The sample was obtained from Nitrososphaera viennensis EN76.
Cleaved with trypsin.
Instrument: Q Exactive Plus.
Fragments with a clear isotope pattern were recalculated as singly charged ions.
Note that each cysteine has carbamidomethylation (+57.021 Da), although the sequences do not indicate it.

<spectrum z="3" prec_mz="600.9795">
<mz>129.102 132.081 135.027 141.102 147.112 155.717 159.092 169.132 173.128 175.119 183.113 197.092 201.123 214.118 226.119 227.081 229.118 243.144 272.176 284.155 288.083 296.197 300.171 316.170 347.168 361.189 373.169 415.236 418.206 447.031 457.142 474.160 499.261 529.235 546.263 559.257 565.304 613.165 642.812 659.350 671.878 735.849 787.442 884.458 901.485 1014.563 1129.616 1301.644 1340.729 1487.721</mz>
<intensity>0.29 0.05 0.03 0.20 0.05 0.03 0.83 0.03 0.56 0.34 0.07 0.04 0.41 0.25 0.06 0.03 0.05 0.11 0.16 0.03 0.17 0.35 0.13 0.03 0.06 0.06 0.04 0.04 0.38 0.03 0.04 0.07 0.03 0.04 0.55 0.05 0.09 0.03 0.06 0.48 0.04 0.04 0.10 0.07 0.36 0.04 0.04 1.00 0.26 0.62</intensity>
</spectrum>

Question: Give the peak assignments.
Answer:
| m/z | ion |
|---|---|
| 175.119 | y1 |
| 347.168 | y3 |
| 418.206 | y4 |
| 546.263 | y5 |
| 659.350 | y6 |
| 787.442 | y7 |
| 901.485 | y8 |
| 1014.563 | y9 |
| 565.304 | y10^2+ |
| 1301.644 | y12 |
| 1487.721 | y13 |
| 201.123 | b2 |
| 529.235 | y5-17 |
| 884.458 | y8-17 |
| 642.812 | y12-17^2+ |
| 735.849 | y13-17^2+ |
| 183.113 | b2-18 |
| 296.197 | b3-18 |
| 173.128 | a2 |
| 229.118 | int DI |
| 243.144 | int NK |
| 272.176 | int LW-28 |
| 288.083 | int GDD |
| 300.171 | int LW |
| 474.160 | int WGDD |
| 159.092 | imm(W) |

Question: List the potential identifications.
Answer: LSLWGDDINKIQAGDR - high

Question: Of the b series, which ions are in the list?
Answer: b2.

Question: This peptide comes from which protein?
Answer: Putative nucleic acid binding OB-fold tRNA/helicase-type (NVIE_009740, A0A060HPR7), residues 52 to 67.

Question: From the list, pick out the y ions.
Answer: y1, y3, y4, y5, y6, y7, y8, y9, y10, y12 and y13.